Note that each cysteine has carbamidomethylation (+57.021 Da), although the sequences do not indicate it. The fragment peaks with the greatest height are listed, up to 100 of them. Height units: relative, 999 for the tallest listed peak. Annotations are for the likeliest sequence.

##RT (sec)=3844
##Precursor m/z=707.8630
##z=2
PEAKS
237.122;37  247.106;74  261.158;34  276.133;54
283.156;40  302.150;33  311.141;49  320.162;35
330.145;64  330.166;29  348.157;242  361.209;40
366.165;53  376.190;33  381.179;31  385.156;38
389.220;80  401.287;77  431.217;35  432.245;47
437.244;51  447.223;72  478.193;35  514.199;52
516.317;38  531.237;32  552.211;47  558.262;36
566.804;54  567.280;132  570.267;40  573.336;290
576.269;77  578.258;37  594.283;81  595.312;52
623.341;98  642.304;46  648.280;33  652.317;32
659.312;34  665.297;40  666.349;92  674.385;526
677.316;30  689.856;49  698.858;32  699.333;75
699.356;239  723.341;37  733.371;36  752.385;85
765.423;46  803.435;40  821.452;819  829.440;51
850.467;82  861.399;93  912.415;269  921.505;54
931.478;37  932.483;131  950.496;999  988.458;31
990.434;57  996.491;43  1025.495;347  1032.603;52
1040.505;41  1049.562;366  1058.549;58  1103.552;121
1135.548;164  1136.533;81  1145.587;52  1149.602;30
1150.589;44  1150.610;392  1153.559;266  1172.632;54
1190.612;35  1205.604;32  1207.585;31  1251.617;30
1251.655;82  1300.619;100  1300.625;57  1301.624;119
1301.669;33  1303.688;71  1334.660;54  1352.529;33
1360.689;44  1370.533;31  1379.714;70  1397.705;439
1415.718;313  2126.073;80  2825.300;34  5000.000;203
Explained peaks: {"237.122": "a(2)", "247.106": "b(2)-H2O", "330.166": "internal TVE", "348.157": "b(3)-H2O", "366.165": "b(3)", "376.190": "internal VEF", "401.287": "y(3)", "431.217": "internal TTVE", "447.223": "b(4)-H2O", "516.317": "y(4)", "566.804": "y(10)-H2O++", "573.336": "y(5)", "576.269": "b(5)-H2O", "594.283": "b(5)", "674.385": "y(6)", "698.858": "precursor-H2O++", "699.356": "precursor-NH3++", "723.341": "b(6)-H2O", "803.435": "y(7)-H2O", "821.452": "y(7)", "932.483": "y(8)-H2O", "950.496": "y(8)", "1049.562": "y(9)", "1150.610": "y(10)", "1251.655": "y(11)"}
Best candidate: YTTVEFTGDILR
Reliability: 99%
Lower-ranked matches: none close
Mods: none; Elemental formula: C64H99N15O21; Theoretical neutral mass: 1413.7140 Da; Precursor mass error: -1.8 ppm; Intensity explained: 46%; Bonds covered: 9 of 11; Residues the ladder does not order: I10-R12
Further peaks fit a co-eluting peptide: IFQLCEYVVDK [z=2] - b(2) 261.158, y(3) 361.209, b(3) 389.220, y(5) 623.341, y(6) 752.385, y(7) 912.415, y(8) 1025.495, y(9) 1153.559, y(10) 1300.625

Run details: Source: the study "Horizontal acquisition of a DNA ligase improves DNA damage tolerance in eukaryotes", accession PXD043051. The sample material stems from Adineta vaga. Sample conditions: material: whole animal soluble protein extract. The digestion used trypsin. The peptides were measured on timsTOF Pro.